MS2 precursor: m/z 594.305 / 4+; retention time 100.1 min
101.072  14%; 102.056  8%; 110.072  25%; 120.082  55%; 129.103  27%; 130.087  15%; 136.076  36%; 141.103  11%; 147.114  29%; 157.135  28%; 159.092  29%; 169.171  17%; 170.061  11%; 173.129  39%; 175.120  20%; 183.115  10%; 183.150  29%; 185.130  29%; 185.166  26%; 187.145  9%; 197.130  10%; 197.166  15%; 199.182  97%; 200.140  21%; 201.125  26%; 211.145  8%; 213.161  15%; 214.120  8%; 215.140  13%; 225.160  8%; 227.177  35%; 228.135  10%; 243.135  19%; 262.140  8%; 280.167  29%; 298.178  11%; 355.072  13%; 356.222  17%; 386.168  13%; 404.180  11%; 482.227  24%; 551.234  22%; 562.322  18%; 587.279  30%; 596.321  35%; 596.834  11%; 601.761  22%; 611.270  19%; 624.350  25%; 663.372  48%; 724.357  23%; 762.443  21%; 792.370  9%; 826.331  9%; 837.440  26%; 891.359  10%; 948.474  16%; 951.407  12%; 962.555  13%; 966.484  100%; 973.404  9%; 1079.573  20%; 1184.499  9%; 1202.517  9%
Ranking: {"YQHHEMFQTPISLVTSNTIK": "90%"}
Modifications: none
Molecular formula: C106H164N28O32S
Monoisotopic mass: 2373.1787 Da
Bonds covered: 9 of 19
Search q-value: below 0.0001
Protein: Small ribosomal subunit protein mS29 (CAALFM_C602370CA, A0A1D8PPW1)
Position in protein: 129-148
Taxon: Candida albicans
Order not shown by the fragments: Y1-M6, P10-I11, S12-L13, S16-I19
Explained peaks: 147.114 -> y1, 562.322 -> y5, 663.372 -> y6, 762.443 -> y7, 962.555 -> y9, 826.331 -> b6, 973.404 -> b7, 551.234 -> b8²⁺, 1202.517 -> b9, 601.761 -> b9²⁺, 129.103 -> y1-H2O, 130.087 -> y1-NH3, 1184.499 -> b9-H2O, 280.167 -> internal-PIS-H2O, 298.178 -> internal-PIS, 404.180 -> internal-TSNT, 101.072 -> Q immonium, 102.056 -> E immonium, 110.072 -> H immonium, 120.082 -> F immonium, 136.076 -> Y immonium

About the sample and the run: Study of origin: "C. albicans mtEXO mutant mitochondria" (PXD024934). The material is from Candida albicans. Conditions of this sample: material: isolated mitochondria; extract: FASP trypsin digest. The protease here was trypsin. Measured on LTQ Orbitrap Elite (HCD).